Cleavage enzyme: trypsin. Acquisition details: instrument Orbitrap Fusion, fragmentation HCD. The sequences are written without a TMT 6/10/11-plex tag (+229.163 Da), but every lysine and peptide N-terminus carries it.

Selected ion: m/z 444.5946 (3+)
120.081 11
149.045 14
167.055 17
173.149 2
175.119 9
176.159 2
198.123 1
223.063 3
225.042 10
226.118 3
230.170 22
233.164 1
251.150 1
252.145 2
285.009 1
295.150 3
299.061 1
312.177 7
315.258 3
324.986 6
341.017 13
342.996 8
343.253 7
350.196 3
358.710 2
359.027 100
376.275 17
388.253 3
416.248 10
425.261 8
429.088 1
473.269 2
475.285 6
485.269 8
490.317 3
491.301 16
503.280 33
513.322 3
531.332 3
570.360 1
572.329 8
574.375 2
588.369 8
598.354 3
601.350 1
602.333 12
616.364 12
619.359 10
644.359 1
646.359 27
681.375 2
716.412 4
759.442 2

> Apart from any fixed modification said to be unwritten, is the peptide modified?
None.

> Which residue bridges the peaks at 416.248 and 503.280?
That is a gap of 87.032, so it matches serine (S) (residue mass 87.032).

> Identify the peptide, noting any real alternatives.
WSLPQDK
Match confidence: confident

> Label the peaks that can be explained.
cleaved tag	230.170
y4-NH3++	350.196
y4++	358.710
y1	376.275
a1	388.253
b1	416.248
a2	475.285
b2-H2O	485.269
y2	491.301
b2	503.280
a3	588.369
b3-H2O	598.354
y3-H2O	601.350
y3-NH3	602.333
b3	616.364
y3	619.359
y4	716.412

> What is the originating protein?
Jabba, isoform C (Jabba, B7YZK5), residues 71 to 77 (not unique: other genes encoding it, 1).

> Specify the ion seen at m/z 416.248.
For m/z 416.248, the assignment is b1: the first residue (W), charge 1+.